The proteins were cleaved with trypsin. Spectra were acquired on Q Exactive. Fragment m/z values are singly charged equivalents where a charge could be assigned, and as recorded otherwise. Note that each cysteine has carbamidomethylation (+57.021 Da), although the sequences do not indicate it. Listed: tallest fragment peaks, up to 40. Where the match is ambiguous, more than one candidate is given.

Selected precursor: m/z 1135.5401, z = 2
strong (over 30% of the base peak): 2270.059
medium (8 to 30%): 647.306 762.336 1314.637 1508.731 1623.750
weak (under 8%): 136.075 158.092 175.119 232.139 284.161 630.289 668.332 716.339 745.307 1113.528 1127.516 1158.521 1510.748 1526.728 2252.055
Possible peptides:
  ISTVGYGYDRPIADN(+0.98)NTAEGR: 0.90
PTMs: deamidation on N15 | Precursor mass error: +2.0 ppm | Bonds covered: 6 of 20 | Observed mass: 2269.066 Da
Explained peaks: 175.119 y1, 232.139 y2, 647.306 y6, 762.336 y7, 1158.521 y11, 1314.637 y12, 1508.731 b14, 1623.750 b15, 158.092 y1-NH3, 630.289 y6-NH3, 745.307 y7-NH3, 284.161 b3-H2O, 2270.059 precursor, 136.075 Imm-Y